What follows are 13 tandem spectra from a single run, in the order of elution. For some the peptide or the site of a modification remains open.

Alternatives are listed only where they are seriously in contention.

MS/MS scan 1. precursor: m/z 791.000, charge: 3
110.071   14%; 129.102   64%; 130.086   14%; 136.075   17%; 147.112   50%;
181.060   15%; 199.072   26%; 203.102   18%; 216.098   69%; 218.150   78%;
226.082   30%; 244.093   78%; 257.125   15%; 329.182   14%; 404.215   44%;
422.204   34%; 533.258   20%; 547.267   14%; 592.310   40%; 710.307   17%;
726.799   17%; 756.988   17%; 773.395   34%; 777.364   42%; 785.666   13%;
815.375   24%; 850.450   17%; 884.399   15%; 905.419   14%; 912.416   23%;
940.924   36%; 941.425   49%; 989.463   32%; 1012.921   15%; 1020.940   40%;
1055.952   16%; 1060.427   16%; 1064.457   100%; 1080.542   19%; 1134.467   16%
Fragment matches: 147.112 (y1), 218.150 (y2), 404.215 (y4), 533.258 (y5), 777.364 (y7), 905.419 (y8), 815.375 (y13^2), 912.416 (y15^2), 940.924 (y16^2), 1020.940 (y17^2), 1064.457 (y18^2), 244.093 (b2), 129.102 (y1-H2O), 130.086 (y1-NH3), 329.182 (y3-H2O), 1055.952 (y18-NH3^2), 226.082 (b2-H2O), 216.098 (a2), 110.071 (imm H), 136.075 (imm Y), 941.425 (y16^2 M+1)
Likeliest peptide: NESC(+57.02)GGHFREEYQTE(+14.02)EGEAK
How sure: 0.65
Alternatives: NESC(+57.02)GGHFREEYQTEE(+14.02)GEAK (prob. 0.25)
The doubt is over which residue is modified.
Protein match: succinate dehydrogenase (sdhA, A0A0S3UKA6)

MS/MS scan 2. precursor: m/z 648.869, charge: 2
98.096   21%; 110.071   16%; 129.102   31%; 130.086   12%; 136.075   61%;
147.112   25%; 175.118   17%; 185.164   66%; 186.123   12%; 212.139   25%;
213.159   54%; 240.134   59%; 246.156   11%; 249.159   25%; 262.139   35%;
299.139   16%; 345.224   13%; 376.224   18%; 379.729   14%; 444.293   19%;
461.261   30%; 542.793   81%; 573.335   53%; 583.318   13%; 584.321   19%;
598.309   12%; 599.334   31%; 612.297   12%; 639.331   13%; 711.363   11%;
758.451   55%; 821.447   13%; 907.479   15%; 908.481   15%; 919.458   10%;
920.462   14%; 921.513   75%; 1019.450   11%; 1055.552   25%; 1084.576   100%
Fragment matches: 175.118 (y1), 246.156 (y2), 345.224 (y3), 444.293 (y4), 573.335 (y5), 758.451 (y6), 379.729 (y6^2), 921.513 (y7), 461.261 (y7^2), 1084.576 (y8), 542.793 (y8^2), 599.334 (y9^2), 213.159 (b2), 376.224 (b3), 185.164 (a2), 136.075 (imm Y)
Likeliest peptide: VLYYK(+57.02)EVVAR
How sure: 0.75
Alternatives: nothing close

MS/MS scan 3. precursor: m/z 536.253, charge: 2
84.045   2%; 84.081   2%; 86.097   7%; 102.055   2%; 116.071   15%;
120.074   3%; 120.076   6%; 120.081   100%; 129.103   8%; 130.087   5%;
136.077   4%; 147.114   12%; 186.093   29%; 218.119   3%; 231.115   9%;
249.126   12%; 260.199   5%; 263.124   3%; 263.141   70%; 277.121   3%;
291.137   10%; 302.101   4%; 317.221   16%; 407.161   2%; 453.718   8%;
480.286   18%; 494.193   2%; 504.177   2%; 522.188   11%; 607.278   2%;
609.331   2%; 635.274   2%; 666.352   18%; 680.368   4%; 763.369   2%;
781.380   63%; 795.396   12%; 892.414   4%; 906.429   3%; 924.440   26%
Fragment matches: 147.114 (y1), 260.199 (y2), 317.221 (y3), 480.286 (y4), 609.331 (y5), 666.352 (y6), 781.380 (y7), 924.440 (y8), 291.137 (b2), 129.103 (y1-H2O), 130.087 (y1-NH3), 763.369 (y7-H2O), 906.429 (y8-H2O), 453.718 (y8-H2O^2), 263.141 (a2), 302.101 (DGE internal), 407.161 (GEYG internal), 84.045 (imm E-H2O), 84.081 (imm K-NH3), 86.097 (imm L/I), 102.055 (imm E), 120.081 (imm F), 136.077 (imm Y)
Likeliest peptide: FE(+14.02)DGEYGIK
How sure: 0.90
Alternatives: nothing close
Intensity explained: 76% | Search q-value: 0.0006

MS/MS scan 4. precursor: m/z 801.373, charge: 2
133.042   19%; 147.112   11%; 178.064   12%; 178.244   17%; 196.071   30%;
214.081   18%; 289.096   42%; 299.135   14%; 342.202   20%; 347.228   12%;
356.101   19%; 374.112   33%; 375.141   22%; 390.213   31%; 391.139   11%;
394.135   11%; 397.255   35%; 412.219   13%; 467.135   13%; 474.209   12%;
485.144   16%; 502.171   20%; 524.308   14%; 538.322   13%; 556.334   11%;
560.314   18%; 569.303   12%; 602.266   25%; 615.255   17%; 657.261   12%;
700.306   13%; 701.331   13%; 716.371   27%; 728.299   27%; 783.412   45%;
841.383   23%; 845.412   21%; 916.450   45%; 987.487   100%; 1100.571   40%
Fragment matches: 147.112 (y1), 397.255 (y3), 569.303 (y5), 716.371 (y6), 845.412 (y7), 916.450 (y8), 987.487 (y9), 1100.571 (y10), 214.081 (b2), 374.112 (b3), 502.171 (b4), 615.255 (b5), 196.071 (b2-H2O), 356.101 (b3-H2O), 485.144 (b4-NH3), 289.096 (C(+57.02)Q internal), 133.042 (imm C(cam))
Likeliest peptide: (+42.01)-GNC(+57.02)QIAAEFGDHIK
How sure: 0.75
Alternatives: nothing close

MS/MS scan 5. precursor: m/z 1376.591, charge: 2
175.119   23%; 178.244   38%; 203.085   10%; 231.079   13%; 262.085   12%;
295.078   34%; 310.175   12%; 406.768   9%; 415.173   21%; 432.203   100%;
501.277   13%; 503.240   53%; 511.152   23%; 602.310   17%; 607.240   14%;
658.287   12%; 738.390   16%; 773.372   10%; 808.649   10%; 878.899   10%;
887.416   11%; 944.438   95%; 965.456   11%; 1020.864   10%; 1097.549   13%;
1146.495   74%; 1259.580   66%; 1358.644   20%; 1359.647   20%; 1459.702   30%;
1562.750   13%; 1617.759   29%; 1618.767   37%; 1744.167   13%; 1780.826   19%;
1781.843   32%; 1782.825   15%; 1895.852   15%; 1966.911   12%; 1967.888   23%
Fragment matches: 175.119 (y1), 432.203 (y3), 503.240 (y4), 602.310 (y5), 773.372 (y7), 887.416 (y8), 944.438 (y9), 1146.495 (y11), 1259.580 (y12), 1358.644 (y13), 415.173 (y3-NH3), 1359.647 (y13 M+1)
Likeliest peptide: M(+15.99)MTDAGFADYGTNVISDGNGNVAPC(+57.02)R picked at isotope +3
How sure: 0.50
Alternatives: MM(+15.99)TDAGFADYGTNVISDGNGNVAPC(+57.02)R picked at isotope +3 (prob. 0.35)
The doubt is over which residue is modified.

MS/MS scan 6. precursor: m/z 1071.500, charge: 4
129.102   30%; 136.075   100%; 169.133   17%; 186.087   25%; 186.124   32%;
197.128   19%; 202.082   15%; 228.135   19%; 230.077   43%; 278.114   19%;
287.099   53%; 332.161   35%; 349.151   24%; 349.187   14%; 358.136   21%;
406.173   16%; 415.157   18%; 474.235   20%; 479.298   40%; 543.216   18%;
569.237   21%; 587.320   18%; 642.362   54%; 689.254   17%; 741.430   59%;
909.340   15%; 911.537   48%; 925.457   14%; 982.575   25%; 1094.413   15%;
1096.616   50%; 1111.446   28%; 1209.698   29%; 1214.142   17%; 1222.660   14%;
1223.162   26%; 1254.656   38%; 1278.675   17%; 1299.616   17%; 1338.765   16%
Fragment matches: 479.298 (y3), 642.362 (y4), 741.430 (y5), 911.537 (y7), 982.575 (y8), 1096.616 (y9), 1209.698 (y10), 1254.656 (y21^2), 230.077 (b2), 287.099 (b3), 358.136 (b4), 415.157 (b5), 543.216 (b6), 1111.446 (b11), 129.102 (y1-H2O), 1222.660 (y21-CH4SO^2), 689.254 (b7-NH3), 909.340 (b9-NH3), 1094.413 (b11-NH3), 202.082 (a2), 169.133 (PV-CO internal), 186.087 (GQ internal), 197.128 (PV internal), 228.135 (NI internal), 278.114 (YN internal), 349.151 (GQY internal), 349.187 (YK(+57.02) internal), 406.173 (GQYG internal), 474.235 (PVYN internal), 587.320 (PVYNI internal), 136.075 (imm Y), 1223.162 (y21-CH4SO^2 M+1)
Likeliest peptide: NDGAGQYGYNAYSNGDQPVYNIHNSM(+15.99)VQLNAGIVYK(+57.02)FK
How sure: 0.35
Alternatives: nothing close

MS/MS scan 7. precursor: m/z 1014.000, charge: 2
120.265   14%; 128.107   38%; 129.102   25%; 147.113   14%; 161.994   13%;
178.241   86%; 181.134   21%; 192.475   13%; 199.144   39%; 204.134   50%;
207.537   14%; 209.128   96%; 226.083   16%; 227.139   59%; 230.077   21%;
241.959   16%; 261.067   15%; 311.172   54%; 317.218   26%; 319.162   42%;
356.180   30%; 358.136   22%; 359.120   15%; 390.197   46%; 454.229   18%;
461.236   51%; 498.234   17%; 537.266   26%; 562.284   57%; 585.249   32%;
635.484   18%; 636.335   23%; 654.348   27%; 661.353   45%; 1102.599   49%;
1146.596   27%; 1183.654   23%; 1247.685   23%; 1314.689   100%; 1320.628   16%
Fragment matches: 147.113 (y1), 204.134 (y2), 319.162 (y3), 390.197 (y4), 461.236 (y5), 562.284 (y6), 661.353 (y7), 1146.596 (y12), 1314.689 (y14), 227.139 (b2), 356.180 (b3), 585.249 (b5), 129.102 (y1-H2O), 209.128 (b2-H2O), 128.107 (a1), 199.144 (a2), 230.077 (ND internal), 358.136 (NDQ internal), 359.120 (END internal), 454.229 (PAGDL internal)
Likeliest peptide: (+42.01)-LAENDQPAGDLTVVTAADGK
How sure: 0.80
Alternatives: nothing close

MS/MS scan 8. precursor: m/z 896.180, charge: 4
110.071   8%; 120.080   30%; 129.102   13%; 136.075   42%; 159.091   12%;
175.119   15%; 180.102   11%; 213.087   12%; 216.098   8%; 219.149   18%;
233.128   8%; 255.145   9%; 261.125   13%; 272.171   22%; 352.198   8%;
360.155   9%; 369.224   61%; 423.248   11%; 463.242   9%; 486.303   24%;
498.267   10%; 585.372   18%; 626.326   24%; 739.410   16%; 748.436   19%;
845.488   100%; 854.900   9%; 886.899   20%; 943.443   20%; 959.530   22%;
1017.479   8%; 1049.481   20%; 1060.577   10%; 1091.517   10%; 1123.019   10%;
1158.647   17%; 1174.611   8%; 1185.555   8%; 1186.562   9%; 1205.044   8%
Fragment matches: 175.119 (y1), 272.171 (y2), 486.303 (y4), 585.372 (y5), 748.436 (y6), 845.488 (y7), 423.248 (y7^2), 959.530 (y8), 1060.577 (y9), 1174.611 (y10), 886.899 (b16^2), 943.443 (b17^2), 1049.481 (b19^2), 1123.019 (b20^2), 255.145 (y2-NH3), 213.087 (PD internal), 216.098 (NT internal), 233.128 (PY-CO internal), 261.125 (PY internal), 360.155 (PDF internal), 110.071 (imm H), 120.080 (imm F), 136.075 (imm Y)
Likeliest peptide: LM(+31.99)GM(+15.99)GIFC(+57.02)HELGHALGLPDFYNTNPYVTLPR
How sure: 0.25
Alternatives: nothing close

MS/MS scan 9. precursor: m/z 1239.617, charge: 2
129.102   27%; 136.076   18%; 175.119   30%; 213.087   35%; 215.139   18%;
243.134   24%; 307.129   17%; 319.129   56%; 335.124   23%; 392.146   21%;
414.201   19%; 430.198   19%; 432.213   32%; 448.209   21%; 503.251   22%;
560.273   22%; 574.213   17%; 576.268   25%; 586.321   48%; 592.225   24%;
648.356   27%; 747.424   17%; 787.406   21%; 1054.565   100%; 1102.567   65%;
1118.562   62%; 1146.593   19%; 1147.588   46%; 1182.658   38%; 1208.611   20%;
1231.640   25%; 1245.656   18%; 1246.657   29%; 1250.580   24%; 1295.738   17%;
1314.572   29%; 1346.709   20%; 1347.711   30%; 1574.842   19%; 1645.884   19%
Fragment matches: 648.356 (y6), 747.424 (y7), 1147.588 (y11), 1246.657 (y12), 1347.711 (y13), 1574.842 (y16), 1645.884 (y17), 592.225 (b5), 129.102 (y1-H2O), 574.213 (b5-H2O)
Likeliest peptide: EADEFIQAGAVTVN(+0.98)GEVVTELGTK
How sure: 0.80
Alternatives: nothing close

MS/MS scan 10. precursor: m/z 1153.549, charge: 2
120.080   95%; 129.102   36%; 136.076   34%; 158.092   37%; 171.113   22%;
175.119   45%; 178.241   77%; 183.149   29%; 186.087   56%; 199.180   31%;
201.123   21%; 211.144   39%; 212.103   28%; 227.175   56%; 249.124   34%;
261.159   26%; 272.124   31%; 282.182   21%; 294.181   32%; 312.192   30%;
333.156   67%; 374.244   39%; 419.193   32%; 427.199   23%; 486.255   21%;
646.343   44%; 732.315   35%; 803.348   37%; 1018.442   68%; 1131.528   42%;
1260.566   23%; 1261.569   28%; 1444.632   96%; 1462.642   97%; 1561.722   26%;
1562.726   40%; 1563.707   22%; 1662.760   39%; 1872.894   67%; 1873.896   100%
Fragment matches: 175.119 (y1), 732.315 (y5), 803.348 (y6), 1018.442 (y8), 1131.528 (y9), 1260.566 (y10), 1462.642 (y11), 1561.722 (y12), 1662.760 (y13), 1872.894 (y15), 186.087 (b2), 333.156 (b3), 1444.632 (y11-H2O), 158.092 (a2), 183.149 (PL-CO internal), 201.123 (TV internal), 211.144 (PL internal), 249.124 (FT internal), 294.181 (TPL-H2O internal), 312.192 (TPL internal), 120.080 (imm F), 136.076 (imm Y), 1261.569 (y10 M+1), 1562.726 (y12 M+1), 1873.896 (y15 M+1)
Likeliest peptide: NAFTPLTVW(+15.99)EISQAFSYC(+57.02)R
How sure: 0.90
Alternatives: nothing close
Intensity explained: 71% | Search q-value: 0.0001 | Protein match: 1,4-dihydroxy-2-naphthoyl-CoA synthase (menB, A0A2A6EHD2)

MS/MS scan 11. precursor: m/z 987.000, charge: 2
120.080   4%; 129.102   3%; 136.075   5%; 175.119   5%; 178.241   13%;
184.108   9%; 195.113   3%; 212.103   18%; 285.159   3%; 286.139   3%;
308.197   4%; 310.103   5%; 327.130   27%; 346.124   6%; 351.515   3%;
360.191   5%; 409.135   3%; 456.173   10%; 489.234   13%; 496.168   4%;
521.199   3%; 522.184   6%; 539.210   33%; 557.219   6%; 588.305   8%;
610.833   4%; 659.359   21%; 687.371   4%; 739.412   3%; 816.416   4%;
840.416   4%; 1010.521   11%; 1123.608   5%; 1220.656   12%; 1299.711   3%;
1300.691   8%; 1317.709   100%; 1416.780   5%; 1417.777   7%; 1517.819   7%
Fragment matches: 175.119 (y1), 840.416 (y6), 1010.521 (y8), 1123.608 (y9), 1220.656 (y10), 610.833 (y10^2), 1317.709 (y11), 659.359 (y11^2), 1416.780 (y12), 1517.819 (y13), 212.103 (b2), 327.130 (b3), 456.173 (b4), 557.219 (b5), 1300.691 (y11-NH3), 310.103 (b3-NH3), 539.210 (b5-H2O), 184.108 (a2), 195.113 (PP internal), 308.197 (PPI internal), 346.124 (DET internal), 120.080 (imm F), 1417.777 (y12 M+1)
Likeliest peptide: (+26.02)-NADETVPPIGINFWAFR
How sure: 0.85
Alternatives: nothing close
Intensity explained: 78% | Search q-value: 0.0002

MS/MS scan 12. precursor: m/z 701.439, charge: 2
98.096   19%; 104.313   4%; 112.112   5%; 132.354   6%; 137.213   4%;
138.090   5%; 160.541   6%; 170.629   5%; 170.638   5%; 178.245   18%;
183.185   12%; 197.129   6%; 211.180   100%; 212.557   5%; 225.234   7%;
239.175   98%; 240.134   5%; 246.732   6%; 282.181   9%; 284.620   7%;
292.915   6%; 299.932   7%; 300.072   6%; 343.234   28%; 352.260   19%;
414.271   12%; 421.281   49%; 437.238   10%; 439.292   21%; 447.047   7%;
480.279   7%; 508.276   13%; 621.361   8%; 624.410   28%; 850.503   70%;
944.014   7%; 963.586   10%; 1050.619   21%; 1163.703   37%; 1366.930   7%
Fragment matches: 343.234 (y3), 414.271 (y4), 624.410 (y6), 850.503 (y8), 963.586 (y9), 1050.619 (y10), 1163.703 (y11), 239.175 (b2), 352.260 (b3), 439.292 (b4), 421.281 (b4-H2O), 112.112 (a1), 211.180 (a2), 197.129 (PV internal), 282.181 (PLA internal), 437.238 (LPEP internal), 508.276 (PEPLA internal)
Likeliest peptide: (+26.02)-IVLSLPEPLAPVK
How sure: 0.85
Alternatives: nothing close
Intensity explained: 76% | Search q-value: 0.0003 | Protein match: Glycine--tRNA ligase (glyQS, A0A2G8IB27)

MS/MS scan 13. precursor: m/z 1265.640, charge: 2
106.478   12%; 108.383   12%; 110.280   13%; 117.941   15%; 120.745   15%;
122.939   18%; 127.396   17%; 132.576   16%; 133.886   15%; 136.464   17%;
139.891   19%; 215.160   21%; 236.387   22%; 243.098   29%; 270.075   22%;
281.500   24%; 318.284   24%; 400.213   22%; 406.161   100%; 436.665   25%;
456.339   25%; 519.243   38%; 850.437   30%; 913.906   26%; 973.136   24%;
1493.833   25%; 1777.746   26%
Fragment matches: 850.437 (y7), 243.098 (b2), 406.161 (b3), 519.243 (b4)
Likeliest peptide: (+26.02)-TDYLIASGLDYTILDDNIGYLR
How sure: 0.40
Alternatives: nothing close

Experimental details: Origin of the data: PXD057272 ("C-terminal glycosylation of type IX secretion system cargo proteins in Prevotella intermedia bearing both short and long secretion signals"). This sample is of Prevotella intermedia ATCC 25611 = DSM 20706 origin. Experimental condition: strain: ATCC 25611; medium: brain-heart infusion and tryptic soy broth with hemin, vitamin K and cysteine; time: 24 h growth. The digesting enzyme was trypsin. Acquisition was done on Orbitrap Fusion Lumos.